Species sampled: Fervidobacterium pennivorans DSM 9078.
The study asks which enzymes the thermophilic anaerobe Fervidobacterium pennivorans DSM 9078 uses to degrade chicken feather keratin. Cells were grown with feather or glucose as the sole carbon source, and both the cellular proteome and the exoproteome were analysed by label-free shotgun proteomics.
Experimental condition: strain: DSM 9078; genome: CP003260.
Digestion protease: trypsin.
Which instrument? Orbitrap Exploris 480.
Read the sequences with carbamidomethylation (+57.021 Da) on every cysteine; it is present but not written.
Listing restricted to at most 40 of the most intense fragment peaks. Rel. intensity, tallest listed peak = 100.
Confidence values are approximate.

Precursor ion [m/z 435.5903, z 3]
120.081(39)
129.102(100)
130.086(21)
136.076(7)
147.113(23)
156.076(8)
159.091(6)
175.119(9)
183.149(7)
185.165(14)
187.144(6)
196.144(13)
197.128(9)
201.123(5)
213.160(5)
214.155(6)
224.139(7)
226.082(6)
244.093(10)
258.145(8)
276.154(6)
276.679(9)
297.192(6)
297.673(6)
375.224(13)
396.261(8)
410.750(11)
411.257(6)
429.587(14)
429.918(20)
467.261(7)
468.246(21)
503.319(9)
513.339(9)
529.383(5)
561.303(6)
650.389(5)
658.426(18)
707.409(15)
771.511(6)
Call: QLKDLGFKVEK
Probability correct: 99%
Other candidates: none close
Modifications: none | Chemical formula: C60H101N15O17 | Error: -0.7 ppm | Backbone bonds with an ion: 7 of 10 | Source protein: PASTA domain-containing protein (Ferpe_1940, H9UEP6) | Protein positions: 74-84 | Precursor neutral mass: 1303.749 Da | Order taken from the database: Q1-D4
Peak labels: imm F 120.081 | y1-H2O 129.102 | y1-NH3 130.086 | y1 147.113 | a2 214.155 | b2-H2O 224.139 | y2-H2O 258.145 | y2 276.154 | y3 375.224 | y7 2+ 410.750 | prec-H2O 3+ 429.587 | prec-NH3 3+ 429.918 | b4-H2O 467.261 | b4-NH3 468.246 | y4 503.319 | y5 650.389 | y6 707.409